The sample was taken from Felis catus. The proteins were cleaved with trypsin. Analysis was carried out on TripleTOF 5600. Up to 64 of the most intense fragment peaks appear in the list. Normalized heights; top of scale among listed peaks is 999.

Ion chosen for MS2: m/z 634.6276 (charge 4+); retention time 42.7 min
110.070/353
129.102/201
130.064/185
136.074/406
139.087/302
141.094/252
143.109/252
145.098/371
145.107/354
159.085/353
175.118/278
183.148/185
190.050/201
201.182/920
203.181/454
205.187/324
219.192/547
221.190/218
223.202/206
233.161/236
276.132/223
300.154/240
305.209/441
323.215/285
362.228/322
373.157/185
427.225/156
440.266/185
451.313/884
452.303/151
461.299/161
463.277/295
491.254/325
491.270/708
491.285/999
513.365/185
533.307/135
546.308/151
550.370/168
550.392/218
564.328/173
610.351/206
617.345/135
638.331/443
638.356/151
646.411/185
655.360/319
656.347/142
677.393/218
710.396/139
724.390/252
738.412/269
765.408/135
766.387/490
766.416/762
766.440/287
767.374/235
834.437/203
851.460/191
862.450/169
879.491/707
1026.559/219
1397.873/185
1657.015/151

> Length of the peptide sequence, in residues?
The peptide has 14 residues.

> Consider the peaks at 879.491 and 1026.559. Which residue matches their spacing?
The difference is 147.068, which corresponds to phenylalanine (F), residue mass 147.068.

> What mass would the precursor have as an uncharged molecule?
2534.481 Da. Working: subtract the proton mass 1.00728 from the m/z, then multiply by 4.

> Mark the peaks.
* 451.313 = y1
* 550.392 = y2
* 1657.015 = y9
* 362.228 = b1
* 491.270 = b2
* 638.356 = b3
* 766.416 = b4
* 879.491 = b5
* 1026.559 = b6
* 862.450 = b5-NH3
* 463.277 = a2
* 610.351 = a3
* 738.412 = a4
* 300.154 = int LDA

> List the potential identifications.
[iTRAQ8plex]-GEFQLFLDALDK[iTRAQ8plex]VK[iTRAQ8plex]
Reliability: 99%
Lower-ranked matches: n/a

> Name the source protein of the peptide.
Carbonic anhydrase (CA3, A0ABI7XYG0), residues 154 to 167.

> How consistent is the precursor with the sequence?
The calculated m/z equals 634.6292; accordingly, the error equals -2.5 ppm.

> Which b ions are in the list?
b1, b2, b3, b4, b5 and b6.

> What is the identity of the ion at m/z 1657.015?
The peak at m/z 1657.015 belongs to y9, i.e. the last 9 residues (FLDALDKVK), charge 1+.